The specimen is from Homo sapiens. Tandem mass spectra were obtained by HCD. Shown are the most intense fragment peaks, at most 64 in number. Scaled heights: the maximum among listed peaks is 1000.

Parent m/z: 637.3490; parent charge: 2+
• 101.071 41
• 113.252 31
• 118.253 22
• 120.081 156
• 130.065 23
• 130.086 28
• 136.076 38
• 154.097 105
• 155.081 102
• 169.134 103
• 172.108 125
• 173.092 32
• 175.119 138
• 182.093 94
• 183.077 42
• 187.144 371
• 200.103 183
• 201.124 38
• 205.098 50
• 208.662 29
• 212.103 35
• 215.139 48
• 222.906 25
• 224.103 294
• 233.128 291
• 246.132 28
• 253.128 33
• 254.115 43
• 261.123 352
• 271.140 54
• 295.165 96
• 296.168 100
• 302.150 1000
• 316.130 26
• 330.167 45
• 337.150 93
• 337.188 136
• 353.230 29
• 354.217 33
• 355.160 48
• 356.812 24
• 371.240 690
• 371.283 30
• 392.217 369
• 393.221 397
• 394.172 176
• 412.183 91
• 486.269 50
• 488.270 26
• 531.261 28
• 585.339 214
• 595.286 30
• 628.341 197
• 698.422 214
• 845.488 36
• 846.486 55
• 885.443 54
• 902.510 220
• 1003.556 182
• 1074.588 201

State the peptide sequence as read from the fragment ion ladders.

For precursor m/z 637.3490 and charge 2+: neutral mass 1272.683 Da.

y ions read from the C-terminal end; the starting point is water plus a proton (19.018):
y1 175.119: +156.101 = R
y3 371.240: +196.121 = tentatively P + V, order unknown
y4 486.269: +115.029 = D
y5 585.339: +99.070 = V
y6 698.422: +113.083 = L/I
y7 845.488: +147.066 = F
y8 902.510: +57.022 = G
y9 1003.556: +101.046 = T
y10 1074.588: +71.032 = A
Gap between the last y ion and the whole peptide (MH+): 199.10 = tentatively A + Q, order unknown

Series: b; read from: N-terminus; start: a proton (1.007):
b2 200.103: +199.096 = tentatively A + Q, order unknown
b3 271.140: +71.037 = A

Result: <199.096>ATGFLVD<196.121>R, incomplete where a mass is shown. L stands for leucine or isoleucine, which have the same mass.

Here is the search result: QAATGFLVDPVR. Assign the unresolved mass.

199.096 = QA (calculated 199.096)
196.121 = PV (calculated 196.121)
Calculated mass 1272.683 Da; observed 1272.683 Da.

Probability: 0.99
Matched peaks: 101.071 a1, 120.081 immonium F, 155.081 internal AT-H2O, 172.108 a2, 173.092 internal AT, 175.119 y1, 182.093 b2-H2O, 183.077 b2-NH3, 200.103 b2, 205.098 internal GF, 253.128 b3-H2O, 254.115 b3-NH3, 271.140 b3, 353.230 y3-H2O, 354.217 y3-NH3, 355.160 b4-NH3, 371.240 y3, 412.183 b5-NH3, 486.269 y4, 585.339 y5, 628.341 parent-H2O²⁺, 698.422 y6, 845.488 y7, 885.443 b9-H2O, 902.510 y8, 1003.556 y9, 1074.588 y10